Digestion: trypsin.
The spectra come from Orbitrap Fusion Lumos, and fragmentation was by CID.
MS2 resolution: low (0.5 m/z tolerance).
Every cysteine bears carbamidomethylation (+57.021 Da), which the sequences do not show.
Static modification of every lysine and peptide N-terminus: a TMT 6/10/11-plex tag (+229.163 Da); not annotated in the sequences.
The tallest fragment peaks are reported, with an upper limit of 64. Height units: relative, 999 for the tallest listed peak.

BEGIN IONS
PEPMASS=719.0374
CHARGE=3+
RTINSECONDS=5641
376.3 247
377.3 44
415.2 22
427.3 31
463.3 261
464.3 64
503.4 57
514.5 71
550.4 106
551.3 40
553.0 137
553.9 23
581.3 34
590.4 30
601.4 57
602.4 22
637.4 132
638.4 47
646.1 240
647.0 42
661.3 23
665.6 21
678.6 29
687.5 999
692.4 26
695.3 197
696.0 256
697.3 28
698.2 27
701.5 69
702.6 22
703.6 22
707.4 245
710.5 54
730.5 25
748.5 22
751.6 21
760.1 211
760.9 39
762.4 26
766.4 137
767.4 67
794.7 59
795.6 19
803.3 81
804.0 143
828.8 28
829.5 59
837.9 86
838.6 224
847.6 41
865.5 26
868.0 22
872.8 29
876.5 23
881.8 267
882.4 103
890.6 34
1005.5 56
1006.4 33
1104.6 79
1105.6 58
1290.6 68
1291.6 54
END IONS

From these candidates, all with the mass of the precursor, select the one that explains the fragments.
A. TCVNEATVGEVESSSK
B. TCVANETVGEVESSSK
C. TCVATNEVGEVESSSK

Final answer: C, TCVATNEVGEVESSSK.

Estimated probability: 99%
Identified fragments: 376.3 (y1), 463.3 (y2), 550.4 (y3), 637.4 (y4), 766.4 (y5), 865.5 (y6), 697.3 (y11++), 590.4 (b3), 762.4 (b5), 876.5 (b6), 1005.5 (b7), 1104.6 (b8), 553.0 (b8++), 581.3 (b9++), 1290.6 (b10), 646.1 (b10++), 695.3 (b11++), 760.1 (b12++), 803.3 (b13++), 890.6 (b15++), 837.9 (b14-H2O++), 377.3 (y1 isotope), 464.3 (y2 isotope), 551.3 (y3 isotope), 638.4 (y4 isotope), 767.4 (y5 isotope), 1006.4 (b7 isotope), 1105.6 (b8 isotope), 1291.6 (b10 isotope)